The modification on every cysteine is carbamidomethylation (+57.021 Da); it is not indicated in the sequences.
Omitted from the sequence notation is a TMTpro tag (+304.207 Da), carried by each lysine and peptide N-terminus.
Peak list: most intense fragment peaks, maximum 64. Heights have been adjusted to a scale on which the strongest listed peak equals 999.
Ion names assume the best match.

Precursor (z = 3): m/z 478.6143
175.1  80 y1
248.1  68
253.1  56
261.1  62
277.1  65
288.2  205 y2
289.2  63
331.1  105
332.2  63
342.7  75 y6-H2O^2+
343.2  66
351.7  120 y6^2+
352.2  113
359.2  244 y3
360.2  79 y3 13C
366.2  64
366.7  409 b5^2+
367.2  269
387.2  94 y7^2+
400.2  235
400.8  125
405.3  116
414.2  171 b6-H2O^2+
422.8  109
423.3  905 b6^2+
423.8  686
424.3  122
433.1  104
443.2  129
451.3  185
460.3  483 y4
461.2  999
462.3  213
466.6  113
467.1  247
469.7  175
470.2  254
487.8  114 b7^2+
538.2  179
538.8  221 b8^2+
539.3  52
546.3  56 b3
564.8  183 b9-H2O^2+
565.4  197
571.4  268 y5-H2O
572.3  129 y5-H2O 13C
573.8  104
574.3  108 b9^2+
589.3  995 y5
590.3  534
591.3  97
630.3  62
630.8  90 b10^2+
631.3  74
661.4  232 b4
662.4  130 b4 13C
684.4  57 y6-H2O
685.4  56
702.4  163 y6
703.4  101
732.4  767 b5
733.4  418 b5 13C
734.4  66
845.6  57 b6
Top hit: GLADAIETALR
How sure: 99%
Chemical formula: C56[13C]7H109N15[15N]2O20
Calculated mass: 1432.8210 Da
Precursor error: +0.0 ppm
Bonds covered: 8 of 10
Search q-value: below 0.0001
Source protein: Succinyl-diaminopimelate desuccinylase (KY5_5245, A0A291QFM9)
Taxon: Streptomyces formicae
Precursor neutral mass: 1432.821 Da
Order not shown by the fragments: G1-A3

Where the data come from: Organism: Streptomyces formicae. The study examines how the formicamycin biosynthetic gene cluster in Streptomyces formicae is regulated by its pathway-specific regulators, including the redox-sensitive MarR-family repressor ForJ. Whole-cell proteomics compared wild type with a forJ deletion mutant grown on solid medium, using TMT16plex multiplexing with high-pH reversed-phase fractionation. The sample: material: whole-cell biomass; medium: SFM agar; time: 5 days growth. Enzymatic digestion was performed using trypsin. Which instrument and fragmentation? Orbitrap Eclipse and CID. Fragments were measured at unit resolution, so match them within 0.5 m/z.